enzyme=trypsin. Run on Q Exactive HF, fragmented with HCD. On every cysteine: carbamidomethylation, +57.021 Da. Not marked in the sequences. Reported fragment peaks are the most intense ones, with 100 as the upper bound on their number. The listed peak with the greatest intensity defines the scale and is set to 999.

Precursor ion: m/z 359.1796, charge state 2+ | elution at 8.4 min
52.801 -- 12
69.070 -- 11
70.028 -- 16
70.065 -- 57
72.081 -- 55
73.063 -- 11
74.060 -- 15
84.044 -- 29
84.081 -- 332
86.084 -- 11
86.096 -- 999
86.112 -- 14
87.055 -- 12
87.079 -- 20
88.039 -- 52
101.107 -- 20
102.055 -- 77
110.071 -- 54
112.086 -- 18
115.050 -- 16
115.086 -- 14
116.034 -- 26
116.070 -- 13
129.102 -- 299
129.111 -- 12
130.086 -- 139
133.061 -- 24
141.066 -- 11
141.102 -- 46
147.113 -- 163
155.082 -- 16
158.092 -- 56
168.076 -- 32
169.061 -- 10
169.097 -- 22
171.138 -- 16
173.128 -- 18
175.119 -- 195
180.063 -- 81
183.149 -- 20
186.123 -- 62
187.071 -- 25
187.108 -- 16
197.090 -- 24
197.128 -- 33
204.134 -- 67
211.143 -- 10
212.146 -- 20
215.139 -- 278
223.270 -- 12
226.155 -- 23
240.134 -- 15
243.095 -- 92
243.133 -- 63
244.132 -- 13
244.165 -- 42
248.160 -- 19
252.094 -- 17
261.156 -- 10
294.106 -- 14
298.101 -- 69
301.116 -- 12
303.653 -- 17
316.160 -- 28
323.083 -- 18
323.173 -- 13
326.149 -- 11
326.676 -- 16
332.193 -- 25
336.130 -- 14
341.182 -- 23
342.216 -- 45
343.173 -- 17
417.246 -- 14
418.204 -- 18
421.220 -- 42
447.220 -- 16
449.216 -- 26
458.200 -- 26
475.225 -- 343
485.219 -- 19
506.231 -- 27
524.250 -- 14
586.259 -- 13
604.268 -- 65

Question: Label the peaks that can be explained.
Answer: 175.12 = y1 +R, 418.20 = y4 +GGE, 475.23 = y5 +G, 604.27 = y6 +E, 243.13 = b2 +LE, 158.09 = y1-NH3, 343.17 = y3-H2O, 458.20 = y5-NH3, 586.26 = y6-H2O, 215.14 = a2, 87.06 = int GG-CO, 115.05 = int GG, 169.06 = int EG-H2O, 187.07 = int EG, 301.12 = int EGGG, 84.04 = imm E-H2O, 86.10 = imm L/I, 102.06 = imm E, 112.09 = imm R-NH3

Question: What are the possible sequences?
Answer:
#1 LEGGGER | 0.95

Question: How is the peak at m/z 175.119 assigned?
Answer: m/z 175.119 is identified as y1, representing the last residue (R), charge 1+.